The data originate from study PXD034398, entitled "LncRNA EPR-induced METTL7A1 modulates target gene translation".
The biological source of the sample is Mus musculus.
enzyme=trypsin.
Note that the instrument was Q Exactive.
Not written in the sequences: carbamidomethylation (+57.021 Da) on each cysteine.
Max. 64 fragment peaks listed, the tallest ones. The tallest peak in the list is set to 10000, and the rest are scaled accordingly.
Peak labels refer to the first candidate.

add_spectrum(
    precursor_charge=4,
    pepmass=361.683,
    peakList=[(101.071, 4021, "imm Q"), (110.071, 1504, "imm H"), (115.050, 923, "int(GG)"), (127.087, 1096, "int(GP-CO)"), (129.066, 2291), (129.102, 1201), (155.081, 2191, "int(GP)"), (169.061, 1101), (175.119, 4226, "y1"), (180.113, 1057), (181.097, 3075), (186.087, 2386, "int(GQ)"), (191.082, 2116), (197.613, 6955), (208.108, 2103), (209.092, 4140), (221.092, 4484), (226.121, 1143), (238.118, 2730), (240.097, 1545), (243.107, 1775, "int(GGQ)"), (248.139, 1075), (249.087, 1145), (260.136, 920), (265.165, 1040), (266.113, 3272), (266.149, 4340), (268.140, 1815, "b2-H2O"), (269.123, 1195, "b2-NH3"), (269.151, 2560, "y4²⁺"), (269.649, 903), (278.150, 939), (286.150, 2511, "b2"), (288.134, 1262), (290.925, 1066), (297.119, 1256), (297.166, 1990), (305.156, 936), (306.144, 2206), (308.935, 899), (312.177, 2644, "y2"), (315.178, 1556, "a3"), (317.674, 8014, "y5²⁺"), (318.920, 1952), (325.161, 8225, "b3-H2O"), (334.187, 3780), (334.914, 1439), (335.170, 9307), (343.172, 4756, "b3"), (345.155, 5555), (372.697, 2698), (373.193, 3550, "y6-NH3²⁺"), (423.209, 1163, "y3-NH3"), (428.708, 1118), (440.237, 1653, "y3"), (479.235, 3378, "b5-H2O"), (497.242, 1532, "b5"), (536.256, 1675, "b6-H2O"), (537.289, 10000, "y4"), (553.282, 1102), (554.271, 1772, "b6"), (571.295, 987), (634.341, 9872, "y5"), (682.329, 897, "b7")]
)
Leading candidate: ERGPGGQQPPQHR 99%
Theoretical neutral mass: 1442.7127 Da
Bonds covered: 10 of 12
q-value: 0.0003
Protein's organism: Mus musculus
Neutral mass: 1442.703 Da
Residues whose order the peaks leave open: E1-R2, P4-G5